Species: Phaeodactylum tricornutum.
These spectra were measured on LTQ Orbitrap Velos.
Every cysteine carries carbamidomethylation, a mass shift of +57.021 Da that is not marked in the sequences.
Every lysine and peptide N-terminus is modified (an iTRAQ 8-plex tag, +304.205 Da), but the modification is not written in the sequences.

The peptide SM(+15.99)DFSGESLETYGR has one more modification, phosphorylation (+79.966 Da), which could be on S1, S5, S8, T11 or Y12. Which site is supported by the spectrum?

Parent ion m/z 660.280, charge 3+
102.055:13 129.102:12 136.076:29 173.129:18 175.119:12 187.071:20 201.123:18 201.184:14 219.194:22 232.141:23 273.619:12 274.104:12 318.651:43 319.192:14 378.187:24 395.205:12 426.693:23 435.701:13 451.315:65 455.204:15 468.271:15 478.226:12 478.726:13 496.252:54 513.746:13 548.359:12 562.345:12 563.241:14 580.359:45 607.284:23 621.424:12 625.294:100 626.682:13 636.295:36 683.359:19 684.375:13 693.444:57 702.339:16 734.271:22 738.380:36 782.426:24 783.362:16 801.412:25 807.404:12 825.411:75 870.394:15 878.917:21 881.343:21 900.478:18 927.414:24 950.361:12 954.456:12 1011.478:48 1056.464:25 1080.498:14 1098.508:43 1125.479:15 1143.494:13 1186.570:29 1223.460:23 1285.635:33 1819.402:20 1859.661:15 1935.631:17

Localization to S1 is in line with b3 at 734.271, b4 at 881.343 and y10 at 1098.508; localization to S5 is not. Looking at y7 at 825.411, y9 at 1011.478 and y10 at 1098.508, the match is with S1, not with S8. The ion evidence from y4 at 496.252, y5 at 625.294 and y7 at 825.411 matches a modified S1 and not a modification on T11. With the modification at S1, the peptide reads S(+79.97)M(+15.99)DFSGESLETYGR.

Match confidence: 0.99
Ion assignments:
102.055,E immonium
136.076,Y immonium
173.129,int(SL-CO)
175.119,y1
187.071,int(GE)
201.123,int(SL)
232.141,y2
274.104,int(SGE)
395.205,y3
496.252,y4
607.284,y5-H2O
625.294,y5
636.295,b3-H3PO4
734.271,b3
738.380,y6
783.362,b4-H3PO4
807.404,y7-H2O
825.411,y7
870.394,b5-H3PO4
881.343,b4
927.414,b6-H3PO4
950.361,b5-H2O
954.456,y8
1011.478,y9
1056.464,b7-H3PO4
1080.498,y10-H2O
1098.508,y10
1143.494,b8-H3PO4
1223.460,b8-H2O